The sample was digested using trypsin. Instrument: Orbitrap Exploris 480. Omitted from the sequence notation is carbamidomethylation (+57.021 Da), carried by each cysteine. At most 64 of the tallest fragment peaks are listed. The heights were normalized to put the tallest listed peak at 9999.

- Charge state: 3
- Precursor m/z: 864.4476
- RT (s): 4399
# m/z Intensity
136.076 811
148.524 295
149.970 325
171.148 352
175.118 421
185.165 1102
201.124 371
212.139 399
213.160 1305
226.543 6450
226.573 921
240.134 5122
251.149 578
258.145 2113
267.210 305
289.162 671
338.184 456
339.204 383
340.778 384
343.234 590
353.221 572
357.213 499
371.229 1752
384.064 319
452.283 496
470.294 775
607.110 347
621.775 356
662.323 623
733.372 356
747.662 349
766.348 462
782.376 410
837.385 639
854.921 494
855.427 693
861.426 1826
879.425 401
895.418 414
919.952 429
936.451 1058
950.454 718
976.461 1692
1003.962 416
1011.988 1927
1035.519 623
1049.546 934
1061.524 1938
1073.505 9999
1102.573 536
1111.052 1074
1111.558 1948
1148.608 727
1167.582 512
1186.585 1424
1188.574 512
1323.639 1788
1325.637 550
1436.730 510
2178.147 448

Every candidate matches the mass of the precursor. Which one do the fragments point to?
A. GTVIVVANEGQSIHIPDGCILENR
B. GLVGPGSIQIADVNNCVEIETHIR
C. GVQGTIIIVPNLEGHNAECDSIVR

Option A, GTVIVVANEGQSIHIPDGCILENR. The counts of b and y ions that match are 17 for A, 1 for B and 1 for C.

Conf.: secure, 99%
Peak labels: 175.118 y(1) | 289.162 y(2) | 861.426 y(7) | 976.461 y(8) | 1073.505 y(9) | 1186.585 y(10) | 1323.639 y(11) | 662.323 y(11)^2 | 1436.730 y(12) | 854.921 y(15)^2 | 1011.988 y(18)^2 | 1061.524 y(19)^2 | 1111.052 y(20)^2 | 1167.582 y(21)^2 | 258.145 b(3) | 371.229 b(4) | 470.294 b(5) | 240.134 b(3)-H2O | 353.221 b(4)-H2O | 452.283 b(5)-H2O | 343.234 a(4) | 185.165 int VI-CO | 201.124 int TV | 213.160 int VI | 251.149 int IH | 338.184 int SIH | 855.427 y(15)^2+i | 1111.558 y(20)^2+i